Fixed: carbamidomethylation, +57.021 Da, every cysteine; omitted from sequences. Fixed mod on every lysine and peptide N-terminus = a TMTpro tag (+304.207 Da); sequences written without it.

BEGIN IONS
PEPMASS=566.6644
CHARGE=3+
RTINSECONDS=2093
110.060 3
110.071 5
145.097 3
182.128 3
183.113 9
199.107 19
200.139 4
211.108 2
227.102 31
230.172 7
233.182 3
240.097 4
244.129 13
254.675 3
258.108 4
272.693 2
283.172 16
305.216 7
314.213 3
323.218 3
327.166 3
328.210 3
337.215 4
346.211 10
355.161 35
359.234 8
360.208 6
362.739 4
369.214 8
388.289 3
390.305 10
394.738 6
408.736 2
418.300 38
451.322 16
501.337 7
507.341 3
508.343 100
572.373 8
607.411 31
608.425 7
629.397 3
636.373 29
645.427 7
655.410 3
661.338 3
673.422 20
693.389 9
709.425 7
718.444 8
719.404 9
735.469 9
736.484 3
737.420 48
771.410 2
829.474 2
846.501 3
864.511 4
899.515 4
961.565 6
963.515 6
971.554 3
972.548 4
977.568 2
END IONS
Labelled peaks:
int. TP 199.107
int. PE 227.102
int. EQ-H2O 240.097
y2^2+ 254.675
int. EQ 258.108
cleaved tag 305.216
int. PEQ 355.161
a1 390.305
b1 418.300
y1 451.322
b2-CH4SO 501.337
y2 508.343
b3-CH4SO 572.373
y3 607.411
b3 636.373
b4-CH4SO 673.422
a4 709.425
y4-NH3 718.444
b4-H2O 719.404
y4 735.469
b4 737.420
y5-H2O 846.501
y5 864.511
b6-CH4SO 899.515
y6 961.565
b6 963.515
First choice: IM(ox)ATPEQVGK
ID confidence: high
Backbone bonds with an ion: 8 of 9 | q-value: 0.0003 | Species: Homo sapiens

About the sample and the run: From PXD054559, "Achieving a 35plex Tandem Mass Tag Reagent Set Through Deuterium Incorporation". The sample under study is from Homo sapiens. Recorded for this sample: material: cells. Protein cleavage by trypsin. MS2 fragmentation method: HCD.